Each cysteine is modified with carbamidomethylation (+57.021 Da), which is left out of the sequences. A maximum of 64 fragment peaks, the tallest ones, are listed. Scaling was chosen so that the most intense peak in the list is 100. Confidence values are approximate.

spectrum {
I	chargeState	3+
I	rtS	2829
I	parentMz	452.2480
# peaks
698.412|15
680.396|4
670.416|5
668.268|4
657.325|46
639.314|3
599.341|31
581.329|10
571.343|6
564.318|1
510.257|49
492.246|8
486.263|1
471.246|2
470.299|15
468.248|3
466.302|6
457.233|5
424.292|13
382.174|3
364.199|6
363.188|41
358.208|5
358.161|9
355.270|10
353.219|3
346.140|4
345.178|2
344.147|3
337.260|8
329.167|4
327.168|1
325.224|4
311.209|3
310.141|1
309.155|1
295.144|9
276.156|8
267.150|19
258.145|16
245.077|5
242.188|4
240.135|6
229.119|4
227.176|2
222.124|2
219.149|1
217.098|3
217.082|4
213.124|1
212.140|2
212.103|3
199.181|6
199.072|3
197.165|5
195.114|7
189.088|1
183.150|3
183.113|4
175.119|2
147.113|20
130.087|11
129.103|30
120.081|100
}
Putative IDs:
1) KLLDEVFFSEK	almost certain, 99%
Calculated mass: 1353.7180 Da
Bonds covered: 9 of 10
Source protein: Proteasome subunit alpha type-4 (PSMA4, P25789)
Position in protein: 54-64
Measured neutral mass: 1353.722 Da
Residues the ladder does not order: K1-L2
Labelled peaks:
m/z 120.081: F immonium
m/z 129.103: y1-18
m/z 130.087: y1-17
m/z 147.113: y1
m/z 189.088: int. SE-28
m/z 199.072: int. SE-18
m/z 199.181: int. LL-28
m/z 217.082: int. SE
m/z 227.176: int. LL
m/z 229.119: int. LD
m/z 242.188: b2
m/z 245.077: int. DE
m/z 258.145: y2-18
m/z 267.150: int. FF-28
m/z 276.156: y2
m/z 295.144: int. FF
m/z 329.167: y5^2+
m/z 337.260: b3-18
m/z 344.147: int. DEV
m/z 345.178: y3-18
m/z 355.270: b3
m/z 358.161: int. LDE
m/z 363.188: y3
m/z 382.174: int. FFS
m/z 457.233: int. LDEV
m/z 470.299: b4
m/z 471.246: int. LLDE
m/z 492.246: y4-18
m/z 510.257: y4
m/z 571.343: a5
m/z 581.329: b5-18
m/z 599.341: b5
m/z 639.314: y5-18
m/z 657.325: y5
m/z 670.416: a6
m/z 680.396: b6-18
m/z 698.412: b6

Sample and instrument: Species sampled: Homo sapiens. Note that fragmentation was by HCD.